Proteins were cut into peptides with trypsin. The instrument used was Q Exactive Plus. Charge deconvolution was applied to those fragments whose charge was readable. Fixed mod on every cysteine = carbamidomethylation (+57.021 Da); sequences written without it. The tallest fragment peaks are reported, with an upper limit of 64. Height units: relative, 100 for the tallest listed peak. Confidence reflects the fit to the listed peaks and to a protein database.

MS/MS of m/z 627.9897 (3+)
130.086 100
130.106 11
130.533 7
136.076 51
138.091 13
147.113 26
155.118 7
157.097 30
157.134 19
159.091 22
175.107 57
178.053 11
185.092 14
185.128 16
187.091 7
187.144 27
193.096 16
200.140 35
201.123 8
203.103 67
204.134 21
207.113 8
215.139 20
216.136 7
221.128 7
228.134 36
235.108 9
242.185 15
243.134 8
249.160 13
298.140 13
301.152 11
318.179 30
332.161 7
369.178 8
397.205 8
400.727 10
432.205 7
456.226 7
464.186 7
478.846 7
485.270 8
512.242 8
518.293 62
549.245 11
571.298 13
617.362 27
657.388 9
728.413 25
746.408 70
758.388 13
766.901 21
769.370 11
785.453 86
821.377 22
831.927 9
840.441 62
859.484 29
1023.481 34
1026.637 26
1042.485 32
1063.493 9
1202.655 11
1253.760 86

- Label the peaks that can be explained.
  y1-NH3 130.086; y1 147.113; a2 175.107; b2-H2O 185.092; internal LN-CO 200.140; internal SL 201.123; b2 203.103; y2 204.134; internal FS-CO 207.113; internal IE-CO 215.139; y4 2+ 216.136; internal LN 228.134; internal FS 235.108; internal IE 243.134; y3-NH3 301.152; y3 318.179; b3-H2O 332.161; y9-H2O 2+ 485.270; b9 2+ 512.242; y5 518.293; y6 617.362; y7 746.408; y14-NH3 2+ 758.388; y14 2+ 766.901; y15-NH3 2+ 831.927; y15 2+ 840.441; y8 859.484; b9 1023.481; y11 1202.655

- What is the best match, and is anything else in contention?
  TTFSDKTNQIEVSLNGK
Posterior probability: 99%
Close rivals: none

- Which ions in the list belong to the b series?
  b2 and b9.

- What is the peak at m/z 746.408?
  The ion y7 gives the peak at m/z 746.408; it corresponds to the last 7 residues (EVSLNGK), charge 1+.

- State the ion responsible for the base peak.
  m/z 130.086 is assigned as y1-NH3, that is, the last residue (K), charge 1+ after loss of ammonia.